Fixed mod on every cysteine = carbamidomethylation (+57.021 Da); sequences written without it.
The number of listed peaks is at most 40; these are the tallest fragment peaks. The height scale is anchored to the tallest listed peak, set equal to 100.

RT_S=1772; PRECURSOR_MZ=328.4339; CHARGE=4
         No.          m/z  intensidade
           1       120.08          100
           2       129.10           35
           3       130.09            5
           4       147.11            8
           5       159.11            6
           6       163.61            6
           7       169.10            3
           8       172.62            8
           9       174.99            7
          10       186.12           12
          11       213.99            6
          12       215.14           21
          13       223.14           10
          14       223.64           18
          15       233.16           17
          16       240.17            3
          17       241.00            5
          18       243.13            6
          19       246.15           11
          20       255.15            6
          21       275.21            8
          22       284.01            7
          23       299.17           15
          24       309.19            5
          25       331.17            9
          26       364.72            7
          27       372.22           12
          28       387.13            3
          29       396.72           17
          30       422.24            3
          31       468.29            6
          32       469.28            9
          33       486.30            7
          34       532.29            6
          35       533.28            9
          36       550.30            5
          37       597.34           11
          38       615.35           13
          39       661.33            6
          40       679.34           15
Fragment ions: 147.11 (y1) | 275.21 (y2) | 422.24 (y3) | 550.30 (y4) | 679.34 (y5) | 396.72 (y6 2+) | 186.12 (b2) | 372.22 (b4) | 129.10 (y1-H2O) | 130.09 (y1-NH3) | 486.30 (y4-CH4SO) | 532.29 (y4-H2O) | 661.33 (y5-H2O) | 331.17 (y5-H2O 2+) | 364.72 (y6-CH4SO 2+) | 169.10 (b2-NH3) | 255.15 (b3-H2O) | 615.35 (b6-NH3) | 215.14 (int LE-CO) | 243.13 (int LE) | 120.08 (imm. F)
Likeliest peptide: GKSVFLEQM[+15.9949]KK
Estimated confidence: 0.99
Mods: oxidation on M9; Formula: C58H99N15O17S; Calculated mass: 1309.7064 Da; Intensity explained: 65%; Organism: Homo sapiens; Measured neutral mass: 1309.706 Da

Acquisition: The biological source of the sample is Homo sapiens. Enzyme used for proteolysis: trypsin. Which fragmentation method? HCD.